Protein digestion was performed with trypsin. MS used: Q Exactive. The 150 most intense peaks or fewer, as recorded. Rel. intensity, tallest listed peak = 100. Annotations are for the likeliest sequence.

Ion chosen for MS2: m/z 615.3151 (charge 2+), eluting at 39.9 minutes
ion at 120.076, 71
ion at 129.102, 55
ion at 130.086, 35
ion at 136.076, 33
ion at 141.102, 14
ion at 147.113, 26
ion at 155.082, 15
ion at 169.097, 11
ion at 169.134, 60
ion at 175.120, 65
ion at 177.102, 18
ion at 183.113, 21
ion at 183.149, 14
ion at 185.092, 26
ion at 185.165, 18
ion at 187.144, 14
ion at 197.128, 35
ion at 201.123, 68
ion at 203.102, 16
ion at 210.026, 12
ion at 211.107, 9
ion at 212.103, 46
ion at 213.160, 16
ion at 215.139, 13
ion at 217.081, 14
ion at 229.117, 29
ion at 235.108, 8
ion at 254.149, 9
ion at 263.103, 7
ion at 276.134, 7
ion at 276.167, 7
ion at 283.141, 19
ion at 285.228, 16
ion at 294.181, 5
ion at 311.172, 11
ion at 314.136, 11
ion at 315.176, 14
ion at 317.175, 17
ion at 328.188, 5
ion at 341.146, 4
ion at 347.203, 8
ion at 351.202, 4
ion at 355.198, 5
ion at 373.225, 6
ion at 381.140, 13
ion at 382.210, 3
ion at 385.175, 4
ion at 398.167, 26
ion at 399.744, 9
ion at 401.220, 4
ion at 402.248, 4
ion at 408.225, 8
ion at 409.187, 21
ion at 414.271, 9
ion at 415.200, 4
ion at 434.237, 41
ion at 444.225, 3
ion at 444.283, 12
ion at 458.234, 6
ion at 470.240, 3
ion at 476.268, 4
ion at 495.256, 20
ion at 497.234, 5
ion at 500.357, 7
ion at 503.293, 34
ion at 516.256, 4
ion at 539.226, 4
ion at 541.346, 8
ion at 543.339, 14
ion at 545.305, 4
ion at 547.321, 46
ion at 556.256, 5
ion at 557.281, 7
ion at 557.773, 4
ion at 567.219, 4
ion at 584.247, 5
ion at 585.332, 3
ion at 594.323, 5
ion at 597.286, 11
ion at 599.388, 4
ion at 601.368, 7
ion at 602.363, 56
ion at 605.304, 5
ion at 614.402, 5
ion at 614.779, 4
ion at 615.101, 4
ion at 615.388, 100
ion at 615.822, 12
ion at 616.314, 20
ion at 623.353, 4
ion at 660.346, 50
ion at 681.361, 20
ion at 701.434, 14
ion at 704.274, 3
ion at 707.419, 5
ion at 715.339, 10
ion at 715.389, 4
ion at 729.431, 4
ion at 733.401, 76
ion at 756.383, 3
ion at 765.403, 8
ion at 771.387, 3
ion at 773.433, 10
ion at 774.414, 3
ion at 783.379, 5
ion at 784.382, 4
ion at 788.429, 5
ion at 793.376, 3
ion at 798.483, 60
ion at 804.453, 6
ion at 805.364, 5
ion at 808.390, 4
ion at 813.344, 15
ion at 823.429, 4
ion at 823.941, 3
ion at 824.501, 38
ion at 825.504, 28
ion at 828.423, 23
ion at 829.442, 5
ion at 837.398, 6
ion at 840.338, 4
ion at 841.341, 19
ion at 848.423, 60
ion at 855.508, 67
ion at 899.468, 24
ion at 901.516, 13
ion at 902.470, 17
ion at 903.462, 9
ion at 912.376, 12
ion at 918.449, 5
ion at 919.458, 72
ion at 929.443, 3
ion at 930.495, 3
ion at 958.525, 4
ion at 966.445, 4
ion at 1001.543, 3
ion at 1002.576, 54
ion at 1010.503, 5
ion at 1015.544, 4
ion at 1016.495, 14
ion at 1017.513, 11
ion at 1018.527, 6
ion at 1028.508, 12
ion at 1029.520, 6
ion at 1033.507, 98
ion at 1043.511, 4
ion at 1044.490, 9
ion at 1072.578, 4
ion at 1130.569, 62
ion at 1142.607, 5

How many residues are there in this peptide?
Residues: 11.

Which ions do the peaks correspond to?
m/z 169.134: a2
m/z 175.120: y1
m/z 197.128: b2
m/z 276.167: y2
m/z 283.141: int PNA
m/z 311.172: b3
m/z 347.203: y3
m/z 382.210: b4
m/z 398.167: int PNAD
m/z 415.200: int DWI
m/z 434.237: y4
m/z 497.234: b5
m/z 547.321: y5
m/z 584.247: int PNADW
m/z 715.389: y6-H2O
m/z 733.401: y6
m/z 848.423: y7
m/z 919.458: y8
m/z 1016.495: y9-NH3
m/z 1033.507: y9
m/z 1130.569: y10

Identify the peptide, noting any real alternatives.
VPNADWISATR
Confidence: 90%

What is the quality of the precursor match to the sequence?
theoretical_mz=615.3173; error=-3.6 ppm.